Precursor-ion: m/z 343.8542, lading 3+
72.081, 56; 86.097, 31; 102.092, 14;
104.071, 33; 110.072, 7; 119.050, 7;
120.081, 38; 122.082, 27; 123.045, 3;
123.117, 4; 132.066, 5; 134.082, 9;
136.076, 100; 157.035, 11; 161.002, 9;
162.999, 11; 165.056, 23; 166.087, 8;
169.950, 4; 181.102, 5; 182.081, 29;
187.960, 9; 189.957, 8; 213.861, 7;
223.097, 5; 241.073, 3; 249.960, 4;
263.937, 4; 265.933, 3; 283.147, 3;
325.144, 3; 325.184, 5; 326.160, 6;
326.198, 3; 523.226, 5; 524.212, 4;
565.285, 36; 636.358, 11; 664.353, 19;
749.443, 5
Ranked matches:
1. AAREHVLAY (fairly high, 90%)
Modified residues: none; Chemical formula: C46H72N14O13; Monoisotopic mass: 1028.5403 Da; Mass error: +0.4 ppm; Share of listed intensity explained: 51%; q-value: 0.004; Species: Homo sapiens; Observed mass: 1028.541 Da; Residues whose order the peaks leave open: A1-H5, L7-A8
Ions assigned: {"72.081": "imm. V", "86.097": "imm. L/I", "110.072": "imm. H", "136.076": "imm. Y", "182.081": "y1", "283.147": "b5^2+", "565.285": "b5", "636.358": "a6", "664.353": "b6"}

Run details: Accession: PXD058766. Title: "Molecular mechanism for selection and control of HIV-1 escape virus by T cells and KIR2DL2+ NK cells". The study's record names Homo sapiens and Human immunodeficiency virus 1. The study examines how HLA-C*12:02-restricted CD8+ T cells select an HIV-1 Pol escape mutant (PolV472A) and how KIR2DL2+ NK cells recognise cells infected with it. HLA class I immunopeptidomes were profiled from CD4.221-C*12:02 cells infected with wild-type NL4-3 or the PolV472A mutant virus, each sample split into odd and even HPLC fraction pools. The sample: strain: CD4.221-C*12:02; material: B lymphoblastoid cells; treatment: HIV-1 NL4-3 PolV472A infection; genotype: virus Pol V472A mutant; time: 3 days post infection; extract: HLA class I peptides (W6/32 immunoprecipitation); fraction: odd fraction pool. No digest: the peptides were measured without adding a protease. Mass spectrometer: Q Exactive HF.